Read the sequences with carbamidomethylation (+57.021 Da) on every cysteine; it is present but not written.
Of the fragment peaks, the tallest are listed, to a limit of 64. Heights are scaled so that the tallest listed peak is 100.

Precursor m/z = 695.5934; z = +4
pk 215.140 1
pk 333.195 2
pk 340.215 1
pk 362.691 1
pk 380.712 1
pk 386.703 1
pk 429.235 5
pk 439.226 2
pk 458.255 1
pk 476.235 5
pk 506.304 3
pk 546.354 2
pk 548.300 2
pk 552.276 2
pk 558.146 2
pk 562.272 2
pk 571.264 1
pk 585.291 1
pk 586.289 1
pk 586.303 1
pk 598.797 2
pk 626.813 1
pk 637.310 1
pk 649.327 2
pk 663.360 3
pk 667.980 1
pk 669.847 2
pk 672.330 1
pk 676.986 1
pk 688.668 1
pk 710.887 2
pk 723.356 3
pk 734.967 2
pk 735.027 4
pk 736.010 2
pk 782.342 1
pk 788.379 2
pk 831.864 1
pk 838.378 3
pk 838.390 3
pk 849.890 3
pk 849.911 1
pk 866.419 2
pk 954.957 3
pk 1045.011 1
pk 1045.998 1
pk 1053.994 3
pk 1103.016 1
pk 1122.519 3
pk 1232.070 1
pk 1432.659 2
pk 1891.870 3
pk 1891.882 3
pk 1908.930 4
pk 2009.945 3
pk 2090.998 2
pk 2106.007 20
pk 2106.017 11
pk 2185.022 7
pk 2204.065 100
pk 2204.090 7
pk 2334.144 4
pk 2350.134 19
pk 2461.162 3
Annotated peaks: 439.226 y3 +YTR; 586.303 y4 +F; 723.356 y5 +H; 838.390 y6 +D; 476.235 y7(2+) +I; 1122.519 y9 +NG; 1432.659 y11 +YF; 849.890 y13(2+) +HQ[Deamidated]; 1908.930 y15 +PI; 954.957 y15(2+); 2009.945 y16 +T; 1053.994 y17(2+) +P; 2204.065 y18 +P; 429.235 b4; 1891.882 y15-NH3; 1045.011 y17-H2O(2+); 2334.144 y19-NH3; 1232.070 y20-NH3(2+)
Candidate: VSLEFPPTPIHQ[Deamidated]YFNGIDHFYTR
Confidence: 80%
Other possibilities: VSLEFPPTPIHQYFN[Deamidated]GIDHFYTR (15%)
Too few site-determining ions to place the modification firmly.

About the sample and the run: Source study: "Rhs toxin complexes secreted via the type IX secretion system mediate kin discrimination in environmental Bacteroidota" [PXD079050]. Organism: Chryseobacterium nematophagum. The sample: material: culture supernatant (secreted proteins); genotype: wild type; time: overnight culture; extract: TCA precipitation. The sample was digested using trypsin. Mass spectrometer used: timsTOF HT.